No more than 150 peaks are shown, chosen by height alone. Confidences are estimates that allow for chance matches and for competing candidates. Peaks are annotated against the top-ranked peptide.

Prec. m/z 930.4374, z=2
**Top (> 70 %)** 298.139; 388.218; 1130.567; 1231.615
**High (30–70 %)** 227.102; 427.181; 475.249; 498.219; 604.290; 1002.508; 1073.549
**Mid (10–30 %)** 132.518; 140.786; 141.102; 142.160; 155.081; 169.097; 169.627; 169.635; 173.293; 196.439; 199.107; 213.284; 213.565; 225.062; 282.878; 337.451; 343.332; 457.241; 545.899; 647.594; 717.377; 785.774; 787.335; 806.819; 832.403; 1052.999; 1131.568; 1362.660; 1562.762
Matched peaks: y4 = 388.218, y5 +S = 475.249, y6 +E = 604.290, y7 +I = 717.377, y8 +D = 832.403, y10 +GI = 1002.508, y11 +A = 1073.549, y12 +G = 1130.567, y13 +T = 1231.615, y14 +M = 1362.660, b2 +AP = 169.097, b3 +E = 298.139, b5 +AE = 498.219, b8 +MTG = 787.335, y5-18 = 457.241, a2 = 141.102, internal-PE-28 = 199.107, internal-PE = 227.102, internal-PEAE = 427.181, y12+i = 1131.568
Proposed peptide: APEAEMTGAGIDIESPSGK
How sure: 98%
PTMs: none
Chemical formula: C77H126N20O31S
Calculated monoisotopic mass: 1858.8619 Da
Matched intensity: 67%
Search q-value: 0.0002
Source protein: AHNAK nucleoprotein (AHNAK, A0A671VWS5)
Position in protein: 5198-5216
Measured neutral mass: 1858.860 Da
Residues whose order the peaks leave open: A1-P2, A4-E5, G10-I11, P16-K19

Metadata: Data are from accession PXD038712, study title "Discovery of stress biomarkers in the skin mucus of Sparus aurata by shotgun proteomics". Source organism: Sparus aurata. The sample: material: skin mucus; treatment: hypoxia. The proteins had been digested by trypsin. Acquired on Q Exactive.